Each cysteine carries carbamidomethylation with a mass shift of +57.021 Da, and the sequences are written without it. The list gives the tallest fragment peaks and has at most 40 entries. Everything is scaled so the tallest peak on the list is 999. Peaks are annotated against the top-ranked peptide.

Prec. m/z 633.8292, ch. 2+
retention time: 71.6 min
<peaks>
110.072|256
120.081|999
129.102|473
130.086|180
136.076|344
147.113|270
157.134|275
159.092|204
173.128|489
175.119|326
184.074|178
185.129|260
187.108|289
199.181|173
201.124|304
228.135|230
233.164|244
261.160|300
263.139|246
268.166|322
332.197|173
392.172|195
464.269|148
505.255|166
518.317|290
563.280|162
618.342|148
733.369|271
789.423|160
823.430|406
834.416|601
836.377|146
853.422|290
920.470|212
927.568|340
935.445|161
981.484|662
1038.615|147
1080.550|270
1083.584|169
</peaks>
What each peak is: y1 +R = 175.119, y3 +GC = 392.172, y4 +L = 505.255, y5 +L = 618.342, y6 +D = 733.369, y7 +T = 834.416, y8 +F = 981.484, y9 +V = 1080.550, b2 +VS = 187.108, b3-H2O = 268.166, F immonium = 120.081
Matches: {"VSVFTDLLGCR": 0.99}
PTMs: only the fixed ones | Formula: C55H91N15O17S | Matched intensity: 37% | Cleavages seen: 8 of 10 | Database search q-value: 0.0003 | Protein match: Monocarboxylate transporter 10 (slc16a10, A1L1W9) | Protein's organism: Danio rerio | Precursor neutral mass: 1265.644 Da | Cleavage: one end was not made by the enzyme | Order taken from the database: V1-S2, G9-C10

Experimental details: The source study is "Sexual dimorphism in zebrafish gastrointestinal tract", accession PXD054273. Species of origin: Danio rerio. Conditions of this sample: material: gastrointestinal tract. Digestion enzyme: trypsin. Spectra were recorded on Q Exactive HF using HCD fragmentation.